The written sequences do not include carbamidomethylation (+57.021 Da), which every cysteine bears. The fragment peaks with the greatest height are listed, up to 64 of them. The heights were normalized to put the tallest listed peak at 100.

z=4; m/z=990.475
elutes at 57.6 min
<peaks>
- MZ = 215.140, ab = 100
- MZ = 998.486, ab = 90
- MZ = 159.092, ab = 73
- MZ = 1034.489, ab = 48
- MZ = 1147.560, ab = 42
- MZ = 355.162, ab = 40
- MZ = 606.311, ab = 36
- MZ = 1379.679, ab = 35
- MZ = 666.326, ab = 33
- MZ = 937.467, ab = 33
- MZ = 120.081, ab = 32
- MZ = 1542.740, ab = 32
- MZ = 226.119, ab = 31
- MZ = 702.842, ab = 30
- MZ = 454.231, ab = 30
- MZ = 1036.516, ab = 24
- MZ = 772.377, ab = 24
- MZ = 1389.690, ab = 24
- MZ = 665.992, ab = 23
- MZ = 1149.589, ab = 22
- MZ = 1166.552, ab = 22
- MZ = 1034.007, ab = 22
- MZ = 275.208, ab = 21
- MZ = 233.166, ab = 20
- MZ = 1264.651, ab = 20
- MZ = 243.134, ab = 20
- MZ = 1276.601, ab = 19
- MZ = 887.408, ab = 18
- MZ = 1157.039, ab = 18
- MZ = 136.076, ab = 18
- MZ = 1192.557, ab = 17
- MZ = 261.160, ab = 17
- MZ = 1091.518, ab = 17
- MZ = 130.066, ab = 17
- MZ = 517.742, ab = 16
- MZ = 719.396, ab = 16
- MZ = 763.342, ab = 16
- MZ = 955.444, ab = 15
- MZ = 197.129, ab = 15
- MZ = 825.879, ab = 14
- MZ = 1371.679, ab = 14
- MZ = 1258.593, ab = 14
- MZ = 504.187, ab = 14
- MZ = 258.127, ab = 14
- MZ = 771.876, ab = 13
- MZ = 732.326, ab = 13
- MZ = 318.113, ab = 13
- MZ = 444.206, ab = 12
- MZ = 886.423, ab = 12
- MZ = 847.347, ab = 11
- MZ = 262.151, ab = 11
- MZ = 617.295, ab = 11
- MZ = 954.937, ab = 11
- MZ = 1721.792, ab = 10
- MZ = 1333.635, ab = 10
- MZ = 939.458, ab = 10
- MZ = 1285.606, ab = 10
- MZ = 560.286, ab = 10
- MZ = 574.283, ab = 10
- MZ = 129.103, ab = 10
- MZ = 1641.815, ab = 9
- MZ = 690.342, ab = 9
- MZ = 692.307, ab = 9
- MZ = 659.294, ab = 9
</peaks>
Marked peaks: 275.21 y2 | 606.31 y5 | 719.40 y6 | 937.47 y8 | 1264.65 y11 | 1379.68 y12 | 690.34 y12^2 | 1542.74 y13 | 771.88 y13^2 | 1641.82 y14 | 998.49 y17^2 | 665.99 y17^3 | 1034.01 y18^2 | 1091.52 y19^2 | 1157.04 y20^2 | 1192.56 y21^2 | 1285.61 y22^2 | 243.13 b2 | 1276.60 b10 | 1389.69 b11 | 129.10 y1-H2O | 1333.64 y23-NH3^2 | 1258.59 b10-H2O | 1371.68 b11-H2O | 215.14 a2 | 226.12 int(PQ) | 233.17 int(FI-CO) | 258.13 int(WA) | 261.16 int(FI) | 318.11 int(AMD) | 355.16 int(PQE) | 454.23 int(PQEV) | 617.30 int(PQEVY) | 659.29 int(PFYNH) | 732.33 int(PQEVYN[Deamidated]) | 772.38 int(PFYNHL) | 120.08 imm(F) | 136.08 imm(Y) | 159.09 imm(W) | 666.33 y17^3 isotope
Best match: EIPFYNHLDFIWAMDAPQEVYN[Deamidated]DIVSMISEDKK (prob. 0.99)
Modifications: deamidation on N22
Molecular formula: C181H264N40O56S2
Calculated mass: 3957.8481 Da
Backbone bonds with an ion: 16 of 32
From protein: Gastric triacylglycerol lipase (LIPF, P07098)
Species: Homo sapiens
Residues the ladder does not order: E1-I2, P3-F10, P17-E19, D23-V25, S26-M27, S29-D31

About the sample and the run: The sample originates from Homo sapiens. Peptides were generated by digestion with trypsin. Ions fragmented via HCD.